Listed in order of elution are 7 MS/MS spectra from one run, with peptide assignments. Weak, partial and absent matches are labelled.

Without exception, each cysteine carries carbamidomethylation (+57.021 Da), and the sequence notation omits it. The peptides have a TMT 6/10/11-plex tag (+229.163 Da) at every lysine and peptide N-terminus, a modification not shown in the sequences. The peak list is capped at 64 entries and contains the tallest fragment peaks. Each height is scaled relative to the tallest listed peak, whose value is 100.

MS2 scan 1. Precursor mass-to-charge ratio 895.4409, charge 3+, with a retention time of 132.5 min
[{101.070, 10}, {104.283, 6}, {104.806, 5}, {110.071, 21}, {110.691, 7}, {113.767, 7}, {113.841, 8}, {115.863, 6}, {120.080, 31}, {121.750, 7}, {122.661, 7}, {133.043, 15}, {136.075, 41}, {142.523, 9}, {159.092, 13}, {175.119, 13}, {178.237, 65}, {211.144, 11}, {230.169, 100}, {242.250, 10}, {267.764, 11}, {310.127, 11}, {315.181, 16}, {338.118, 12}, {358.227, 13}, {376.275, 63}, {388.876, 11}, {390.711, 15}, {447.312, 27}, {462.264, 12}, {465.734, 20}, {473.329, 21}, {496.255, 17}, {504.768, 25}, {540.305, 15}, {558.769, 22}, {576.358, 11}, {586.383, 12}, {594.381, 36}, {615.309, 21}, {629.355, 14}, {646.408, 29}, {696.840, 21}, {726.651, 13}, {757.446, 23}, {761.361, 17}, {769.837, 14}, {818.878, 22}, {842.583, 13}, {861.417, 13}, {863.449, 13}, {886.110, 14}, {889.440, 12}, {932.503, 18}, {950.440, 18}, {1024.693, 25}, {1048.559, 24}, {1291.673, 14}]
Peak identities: 230.17 (whole tag), 376.28 (y1), 136.08 (immonium Y), 594.38 (y3), 120.08 (immonium F), 447.31 (y2), 1048.56 (y7), 757.45 (y4), 818.88 (b11 2+), 558.77 (b7 2+), 615.31 (b8 2+), 696.84 (b9 2+), 465.73 (b5 2+), 761.36 (b10 2+), 315.18 (b3 2+), 629.36 (b3), 159.09 (immonium W), 889.44 (precursor-H2O 3+), 101.07 (immonium Q)
Candidate: RQDWDGELYEN(+0.98)GSFYFAK
Assignment confidence: 40%
Close rivals: other (confidence 60%)

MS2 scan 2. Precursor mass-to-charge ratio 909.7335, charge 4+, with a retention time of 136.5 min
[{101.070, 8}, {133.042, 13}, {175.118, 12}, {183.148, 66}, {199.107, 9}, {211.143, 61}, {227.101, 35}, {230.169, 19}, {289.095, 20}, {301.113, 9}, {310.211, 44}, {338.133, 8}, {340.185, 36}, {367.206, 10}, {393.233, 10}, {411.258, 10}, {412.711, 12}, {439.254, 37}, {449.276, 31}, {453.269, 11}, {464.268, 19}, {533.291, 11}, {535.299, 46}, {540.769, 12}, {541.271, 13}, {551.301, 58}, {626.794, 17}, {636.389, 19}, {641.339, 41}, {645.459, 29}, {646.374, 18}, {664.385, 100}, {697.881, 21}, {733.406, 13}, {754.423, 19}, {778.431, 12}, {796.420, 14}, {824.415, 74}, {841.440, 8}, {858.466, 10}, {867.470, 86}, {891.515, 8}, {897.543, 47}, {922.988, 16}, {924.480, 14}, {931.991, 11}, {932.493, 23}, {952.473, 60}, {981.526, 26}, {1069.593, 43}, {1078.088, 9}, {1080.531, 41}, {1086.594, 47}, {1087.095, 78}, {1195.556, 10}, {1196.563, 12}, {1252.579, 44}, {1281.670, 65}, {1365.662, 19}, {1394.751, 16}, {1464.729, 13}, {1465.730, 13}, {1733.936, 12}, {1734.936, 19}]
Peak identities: 664.39 (b4), 867.47 (y13 2+), 1087.10 (y17 2+ isotope), 824.42 (b5), 183.15 (internal-PI-CO), 1281.67 (y9), 211.14 (internal-PI), 952.47 (b6), 551.30 (b3), 897.54 (y5), 1086.59 (y17 2+), 535.30 (y7 2+), 1252.58 (b9), 310.21 (internal-IVP), 1069.59 (y7), 1080.53 (b7), 641.34 (y9 2+), 439.25 (internal-PIVE), 340.19 (internal-PEI), 227.10 (internal-EP), 449.28 (y5 2+), 645.46 (y3), 981.53 (y15 2+), 932.49 (y14 2+ isotope), 697.88 (y10 2+), 289.10 (internal-CQ), 1734.94 (y13 isotope), 754.42 (y11 2+), 464.27 (b2), 1365.66 (b10), 636.39 (a4), 230.17 (whole tag), 646.37 (b4-H2O), 922.99 (y14-H2O 2+), 1394.75 (y10), 796.42 (a5), 924.48 (a6), 133.04 (immonium C(cam)), 1465.73 (b11 isotope), 1464.73 (b11), 1196.56 (b8 isotope), 1733.94 (y13), 175.12 (y1), 453.27 (internal-PEIL), 931.99 (y14 2+), 533.29 (b3-H2O), 393.23 (b1), 1195.56 (b8), 858.47 (y13-H2O 2+), 301.11 (internal-QN(+0.98)G), 199.11 (internal-EP-CO), 1078.09 (y17-NH3 2+), 101.07 (immonium Q)
Candidate: YASICQQN(+0.98)GIVPIVEPEILPDGDHDLKR
Assignment confidence: 95%
Intensity explained: 93%

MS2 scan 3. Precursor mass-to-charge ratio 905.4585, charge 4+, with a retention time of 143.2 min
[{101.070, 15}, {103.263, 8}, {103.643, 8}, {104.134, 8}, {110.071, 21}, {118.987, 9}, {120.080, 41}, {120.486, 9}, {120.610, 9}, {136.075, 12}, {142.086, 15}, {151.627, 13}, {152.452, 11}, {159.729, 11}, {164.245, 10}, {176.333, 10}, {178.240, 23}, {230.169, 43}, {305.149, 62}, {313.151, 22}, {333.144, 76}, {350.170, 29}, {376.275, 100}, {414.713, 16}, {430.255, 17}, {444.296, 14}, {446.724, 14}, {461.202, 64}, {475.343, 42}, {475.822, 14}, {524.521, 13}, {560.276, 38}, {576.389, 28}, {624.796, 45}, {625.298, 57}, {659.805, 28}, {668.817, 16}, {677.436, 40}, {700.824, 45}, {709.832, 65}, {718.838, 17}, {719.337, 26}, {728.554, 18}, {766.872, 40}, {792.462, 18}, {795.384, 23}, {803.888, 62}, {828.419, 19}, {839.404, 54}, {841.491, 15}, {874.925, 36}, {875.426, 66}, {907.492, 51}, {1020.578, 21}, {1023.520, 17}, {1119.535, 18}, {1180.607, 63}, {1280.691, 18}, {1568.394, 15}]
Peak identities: 376.28 (y1), 875.43 (b14 2+ isotope), 709.83 (b10-H2O 2+), 1180.61 (y8), 803.89 (b12 2+), 625.30 (b8 2+ isotope), 839.40 (b13 2+), 907.49 (y6), 624.80 (b8 2+), 230.17 (whole tag), 475.34 (y2), 120.08 (immonium F), 677.44 (y4), 560.28 (b7 2+), 874.93 (b14 2+), 576.39 (y3), 719.34 (b10 2+ isotope), 1020.58 (y7), 110.07 (immonium H), 828.42 (b5), 792.46 (y5), 1119.54 (b7), 718.84 (b10 2+), 414.71 (b5 2+), 101.07 (immonium Q), 136.08 (immonium Y)
Candidate: GQFHEYQESTIGAAFLTQTVCLDDTTVK selected as M+1
Assignment confidence: 80%
Close rivals: GQFHEYQESTIGAAFLTQ(+0.98)TVCLDDTTVK (confidence 10%)

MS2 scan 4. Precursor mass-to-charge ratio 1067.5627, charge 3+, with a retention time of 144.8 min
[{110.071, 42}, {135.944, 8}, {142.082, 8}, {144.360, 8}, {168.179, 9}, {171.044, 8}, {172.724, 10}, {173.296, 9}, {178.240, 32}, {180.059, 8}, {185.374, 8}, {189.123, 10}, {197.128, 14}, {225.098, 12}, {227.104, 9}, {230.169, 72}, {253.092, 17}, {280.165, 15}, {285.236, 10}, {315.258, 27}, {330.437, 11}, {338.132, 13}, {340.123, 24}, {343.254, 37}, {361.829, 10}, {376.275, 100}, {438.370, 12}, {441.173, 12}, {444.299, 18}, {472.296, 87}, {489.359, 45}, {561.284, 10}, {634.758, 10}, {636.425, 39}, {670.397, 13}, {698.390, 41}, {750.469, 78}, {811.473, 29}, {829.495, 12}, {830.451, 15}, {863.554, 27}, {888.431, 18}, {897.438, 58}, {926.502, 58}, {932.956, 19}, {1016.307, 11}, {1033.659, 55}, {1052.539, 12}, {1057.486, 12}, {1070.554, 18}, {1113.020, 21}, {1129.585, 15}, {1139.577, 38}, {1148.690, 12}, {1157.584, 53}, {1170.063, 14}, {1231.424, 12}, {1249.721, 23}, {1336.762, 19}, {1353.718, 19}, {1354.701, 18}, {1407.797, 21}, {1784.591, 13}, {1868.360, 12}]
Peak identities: 376.28 (y1), 472.30 (b2), 750.47 (y4), 230.17 (whole tag), 926.50 (b6), 897.44 (b15 2+), 1033.66 (y7), 1157.58 (b9), 489.36 (y2), 110.07 (immonium H), 698.39 (b4), 636.43 (y3), 1139.58 (b9-H2O), 343.25 (b1), 811.47 (b5), 863.55 (y5), 315.26 (a1), 340.12 (internal-SHD), 1249.72 (y9), 1113.02 (b20 2+), 1407.80 (y11), 1353.72 (b11), 1336.76 (y10), 932.96 (b16 2+), 444.30 (a2), 888.43 (b15-H2O 2+), 1070.55 (b8), 1354.70 (b11 isotope), 253.09 (internal-HD), 1129.59 (y20-NH3 2+), 830.45 (y13 2+), 197.13 (internal-PV), 670.40 (a4), 441.17 (internal-TSHD), 1148.69 (y8), 225.10 (internal-SH), 1052.54 (b8-H2O), 227.10 (internal-EP)
Candidate: IEPELDGSSPVTSHDASTN(+0.98)GLINFIK
Assignment confidence: 99%
Intensity explained: 81%

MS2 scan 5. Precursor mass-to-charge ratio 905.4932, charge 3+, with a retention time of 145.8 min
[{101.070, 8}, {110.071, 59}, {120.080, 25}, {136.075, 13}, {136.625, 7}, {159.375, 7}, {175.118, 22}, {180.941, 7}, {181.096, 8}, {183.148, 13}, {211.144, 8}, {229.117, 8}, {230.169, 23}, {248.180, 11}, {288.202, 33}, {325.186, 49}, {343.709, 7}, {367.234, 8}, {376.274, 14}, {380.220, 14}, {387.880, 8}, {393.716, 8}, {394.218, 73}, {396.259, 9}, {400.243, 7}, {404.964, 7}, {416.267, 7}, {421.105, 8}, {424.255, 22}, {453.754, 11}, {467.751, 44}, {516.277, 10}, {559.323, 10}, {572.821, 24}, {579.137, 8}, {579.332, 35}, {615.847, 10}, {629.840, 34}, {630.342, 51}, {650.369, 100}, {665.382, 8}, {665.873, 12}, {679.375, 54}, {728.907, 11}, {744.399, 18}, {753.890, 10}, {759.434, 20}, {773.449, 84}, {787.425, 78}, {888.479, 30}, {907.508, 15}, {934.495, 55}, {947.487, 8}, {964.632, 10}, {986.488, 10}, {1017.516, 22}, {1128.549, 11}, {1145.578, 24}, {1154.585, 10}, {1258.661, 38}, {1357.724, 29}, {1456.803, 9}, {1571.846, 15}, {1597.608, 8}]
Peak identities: 650.37 (b4), 773.45 (y7), 787.43 (b5), 394.22 (b5 2+), 110.07 (immonium H), 934.50 (b6), 679.38 (b10 2+), 630.34 (b9 2+ isotope), 325.19 (internal-PIN), 467.75 (b6 2+), 579.33 (b3), 629.84 (b9 2+), 288.20 (y2), 888.48 (y8), 1357.72 (precursor 2+), 120.08 (immonium F), 572.82 (b8 2+), 1145.58 (y10), 230.17 (whole tag), 1017.52 (y9), 175.12 (y1), 424.26 (internal-PINV), 759.43 (a5), 136.08 (immonium Y), 183.15 (internal-PI-CO), 728.91 (b11 2+), 1128.55 (y10-NH3), 516.28 (b7 2+), 1456.80 (b11), 211.14 (internal-PI), 229.12 (internal-VE), 101.07 (immonium Q), 416.27 (b2)
Candidate: SVYAHFPINVVIQEN(+0.98)GSLVEIR
Assignment confidence: 90%
Intensity explained: 77%

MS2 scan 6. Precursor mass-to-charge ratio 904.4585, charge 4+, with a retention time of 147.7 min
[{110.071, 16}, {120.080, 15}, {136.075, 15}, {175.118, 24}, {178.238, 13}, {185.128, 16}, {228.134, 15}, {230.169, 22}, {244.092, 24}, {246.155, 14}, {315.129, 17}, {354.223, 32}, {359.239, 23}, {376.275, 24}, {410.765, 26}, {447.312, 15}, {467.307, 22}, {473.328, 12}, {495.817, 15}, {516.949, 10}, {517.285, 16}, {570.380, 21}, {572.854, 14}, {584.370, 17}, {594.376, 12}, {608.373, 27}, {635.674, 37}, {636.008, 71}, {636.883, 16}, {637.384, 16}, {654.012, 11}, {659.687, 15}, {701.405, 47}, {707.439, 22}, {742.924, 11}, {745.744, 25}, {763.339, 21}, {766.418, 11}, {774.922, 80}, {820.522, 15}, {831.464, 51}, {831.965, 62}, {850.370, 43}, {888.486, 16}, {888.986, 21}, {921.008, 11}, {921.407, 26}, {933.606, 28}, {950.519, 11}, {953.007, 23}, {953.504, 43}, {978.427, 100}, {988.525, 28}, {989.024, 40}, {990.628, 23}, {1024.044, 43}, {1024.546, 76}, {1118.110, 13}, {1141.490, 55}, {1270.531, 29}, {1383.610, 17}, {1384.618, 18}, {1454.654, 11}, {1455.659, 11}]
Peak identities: 978.43 (y9), 774.92 (b14 2+), 1024.55 (b19 2+ isotope), 831.97 (b15 2+ isotope), 1141.49 (y10), 831.46 (b15 2+), 701.41 (b13 2+), 850.37 (y7), 953.50 (b17 2+ isotope), 1024.04 (b19 2+), 989.02 (b18 2+ isotope), 354.22 (b5 2+), 1270.53 (y11), 988.53 (b18 2+), 933.61 (b7), 608.37 (b11 2+), 921.41 (y8), 410.77 (b6 2+), 244.09 (internal-NE), 175.12 (y1), 990.63 (b8), 359.24 (y3), 953.01 (b17 2+), 230.17 (whole tag), 707.44 (b5), 467.31 (b7 2+), 570.38 (b4), 763.34 (y6), 888.99 (b16 2+ isotope), 1384.62 (y12 isotope), 315.13 (internal-NEA), 1383.61 (y12), 185.13 (internal-AL), 110.07 (immonium H), 637.38 (b12 2+ isotope), 636.88 (b12 2+), 888.49 (b16 2+), 820.52 (b6), 495.82 (b8 2+), 228.13 (internal-IN), 136.08 (immonium Y), 246.16 (y2), 572.85 (b10 2+), 1455.66 (y13 isotope), 1454.65 (y13)
Candidate: VLGAHILGPGAGEM(+15.99)INEAALALEYGASCEDIAR selected as M+1
Assignment confidence: 75%
Close rivals: VLGAHILGPGAGEM(+15.99)IN(+0.98)EAALALEYGASCEDIAR (confidence 15%); other (confidence 10%)

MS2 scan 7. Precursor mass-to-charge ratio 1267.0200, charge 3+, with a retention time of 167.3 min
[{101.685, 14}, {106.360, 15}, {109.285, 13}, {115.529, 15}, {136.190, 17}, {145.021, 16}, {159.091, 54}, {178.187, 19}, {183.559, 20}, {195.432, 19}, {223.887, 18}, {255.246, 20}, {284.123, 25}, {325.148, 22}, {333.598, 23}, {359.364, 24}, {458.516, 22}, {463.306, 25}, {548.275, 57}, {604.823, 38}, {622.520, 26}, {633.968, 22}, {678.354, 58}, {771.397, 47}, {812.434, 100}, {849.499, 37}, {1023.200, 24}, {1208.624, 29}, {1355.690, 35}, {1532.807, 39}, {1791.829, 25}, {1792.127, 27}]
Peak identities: 812.43 (b6), 159.09 (immonium W), 1532.81 (y11), 849.50 (y5), 1355.69 (b11), 1208.62 (b10), 463.31 (y2), 284.12 (internal-PEG)
Candidate: GGEEPLPEGLFWLLVTGQIPTEEQVSWLSK selected as M+1
Assignment confidence: 60%
Close rivals: other (confidence 40%)

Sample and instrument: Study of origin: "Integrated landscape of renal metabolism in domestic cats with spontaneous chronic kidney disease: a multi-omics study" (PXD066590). The material is from Felis catus. Conditions of this sample: material: kidney cortex. The peptides result from digestion with trypsin. Spectra were acquired on Orbitrap Fusion Lumos.